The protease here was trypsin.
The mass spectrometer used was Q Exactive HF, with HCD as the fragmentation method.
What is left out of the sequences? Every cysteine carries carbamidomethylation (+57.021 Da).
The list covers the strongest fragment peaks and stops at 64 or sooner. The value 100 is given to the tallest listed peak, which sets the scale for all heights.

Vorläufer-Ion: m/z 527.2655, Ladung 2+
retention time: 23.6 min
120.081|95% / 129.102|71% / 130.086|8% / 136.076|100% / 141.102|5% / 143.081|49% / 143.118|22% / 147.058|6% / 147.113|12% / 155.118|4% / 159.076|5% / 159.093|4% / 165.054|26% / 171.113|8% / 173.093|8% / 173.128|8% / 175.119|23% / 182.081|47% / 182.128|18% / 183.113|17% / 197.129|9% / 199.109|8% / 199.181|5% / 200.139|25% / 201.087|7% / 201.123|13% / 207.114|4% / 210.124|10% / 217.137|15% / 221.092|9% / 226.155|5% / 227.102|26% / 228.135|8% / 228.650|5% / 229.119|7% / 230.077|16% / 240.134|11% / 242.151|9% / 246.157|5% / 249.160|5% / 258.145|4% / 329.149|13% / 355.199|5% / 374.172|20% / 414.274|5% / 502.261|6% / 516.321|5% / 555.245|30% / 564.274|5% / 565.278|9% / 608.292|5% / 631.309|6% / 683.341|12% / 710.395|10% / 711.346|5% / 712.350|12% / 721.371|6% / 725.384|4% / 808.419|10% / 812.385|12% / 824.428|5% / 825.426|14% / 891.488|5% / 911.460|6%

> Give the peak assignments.
182.081 y1
329.149 y2
555.245 y4
683.341 y5
812.385 y6
911.460 y7
143.081 b2
242.151 b3
725.384 b7
355.199 int. EKP
374.172 int. PEF
120.081 immonium F
136.076 immonium Y

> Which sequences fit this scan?
AAVEKPEFY
ID confidence: confident

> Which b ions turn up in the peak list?
b2, b3 and b7.

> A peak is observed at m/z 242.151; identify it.
The ion at m/z 242.151 is b3, corresponding to the first 3 residues (AAV), charge 1+.

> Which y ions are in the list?
y1, y2, y4, y5, y6 and y7.

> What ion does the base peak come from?
Peak at m/z 136.076, assigned immonium Y: the immonium ion of tyrosine.